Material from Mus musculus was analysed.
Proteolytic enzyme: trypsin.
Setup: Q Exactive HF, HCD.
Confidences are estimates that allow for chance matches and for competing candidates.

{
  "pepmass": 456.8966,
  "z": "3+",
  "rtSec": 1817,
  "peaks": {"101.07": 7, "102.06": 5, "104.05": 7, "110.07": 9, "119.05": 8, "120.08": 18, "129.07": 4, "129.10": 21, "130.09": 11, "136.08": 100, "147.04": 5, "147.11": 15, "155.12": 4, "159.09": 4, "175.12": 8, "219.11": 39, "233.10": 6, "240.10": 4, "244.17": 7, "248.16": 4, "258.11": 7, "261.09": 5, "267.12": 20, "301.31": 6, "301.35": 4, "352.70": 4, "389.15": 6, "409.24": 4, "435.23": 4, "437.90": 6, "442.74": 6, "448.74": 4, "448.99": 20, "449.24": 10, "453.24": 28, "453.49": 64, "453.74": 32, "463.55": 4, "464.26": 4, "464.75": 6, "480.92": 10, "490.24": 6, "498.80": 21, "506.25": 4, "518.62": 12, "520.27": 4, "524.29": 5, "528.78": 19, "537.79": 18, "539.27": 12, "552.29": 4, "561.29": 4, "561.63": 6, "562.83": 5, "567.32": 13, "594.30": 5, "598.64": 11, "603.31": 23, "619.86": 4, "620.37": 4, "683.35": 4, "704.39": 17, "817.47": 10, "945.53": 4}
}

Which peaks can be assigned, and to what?
y1 +K = 147.11, y2 +T = 248.16, y4 +RY = 567.32, y5 +H = 704.39, y5++ = 352.70, y6 +L = 817.47, y6++ = 409.24, y7 +Q = 945.53, y8++ +E = 537.79, y9++ +M = 603.31, y1-H2O = 129.10, y1-NH3 = 130.09, y7-H2O++ = 464.26, y7-NH3++ = 464.75, y8-H2O++ = 528.78, y9-H2O++ = 594.30, a2 = 267.12, int MEQ = 389.15, immonium Q = 101.07, immonium E = 102.06, immonium M = 104.05, immonium H = 110.07, immonium Y = 136.08

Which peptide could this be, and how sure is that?
1) YMEQLHRYTK: 99%

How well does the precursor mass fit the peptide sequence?
m/z calculated: 456.8958. Resulting error: +1.7 ppm.